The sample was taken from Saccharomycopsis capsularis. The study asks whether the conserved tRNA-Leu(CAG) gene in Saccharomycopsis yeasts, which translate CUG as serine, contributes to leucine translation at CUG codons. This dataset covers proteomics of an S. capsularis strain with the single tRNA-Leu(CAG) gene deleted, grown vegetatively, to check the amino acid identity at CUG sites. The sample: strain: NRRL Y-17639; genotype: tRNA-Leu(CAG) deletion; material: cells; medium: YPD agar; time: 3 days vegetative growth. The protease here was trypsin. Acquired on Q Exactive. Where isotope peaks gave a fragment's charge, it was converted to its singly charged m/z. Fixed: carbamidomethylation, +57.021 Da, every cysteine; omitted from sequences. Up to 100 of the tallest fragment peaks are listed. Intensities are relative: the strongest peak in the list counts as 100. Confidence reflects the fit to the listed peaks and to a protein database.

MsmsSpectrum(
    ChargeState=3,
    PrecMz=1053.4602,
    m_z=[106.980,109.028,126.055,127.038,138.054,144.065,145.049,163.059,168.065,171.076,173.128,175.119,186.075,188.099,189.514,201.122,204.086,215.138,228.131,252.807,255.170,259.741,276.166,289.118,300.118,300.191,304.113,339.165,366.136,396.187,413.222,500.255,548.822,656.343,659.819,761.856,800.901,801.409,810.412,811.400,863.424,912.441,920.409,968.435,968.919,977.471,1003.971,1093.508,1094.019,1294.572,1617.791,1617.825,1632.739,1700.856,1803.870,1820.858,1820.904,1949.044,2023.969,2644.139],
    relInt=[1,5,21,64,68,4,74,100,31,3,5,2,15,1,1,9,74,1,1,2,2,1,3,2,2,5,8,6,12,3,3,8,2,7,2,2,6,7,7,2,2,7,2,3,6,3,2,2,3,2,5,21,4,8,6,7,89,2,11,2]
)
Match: SIVLNN(HexNAc2Hex7)GTYGVSHTR (confidence 90%)
PTMs: an N-glycan of composition HexNAc2Hex7 on N6
Molecular formula: C127H208N24O68
Calculated mass: 3157.3556 Da
Mass error: +1.0 ppm
Share of listed intensity explained: 51%
Bond coverage: 8 of 14
Fragment annotation: y1 +R = 175.119; y2 +T = 276.166; y3 +H = 413.222; y4 +S = 500.255; y6 +GV = 656.343; y9 +GTY = 977.471; y12(2+) +LNN = 659.819; b2 +SI = 201.122; b3 +V = 300.191; y7-H2O = 801.409; a2 = 173.128; HexNAc fragment = 138.054; HexNAc fragment = 144.065; HexNAc-2H2O = 168.065; HexNAc-H2O = 186.075; HexNAc = 204.086; HexHexNAc = 366.136; Y3(2+) = 1093.508; Y0 = 1617.825; Y1 = 1820.904; Y2 = 2023.969; LN internal = 228.131; Y3(2+) isotope = 1094.019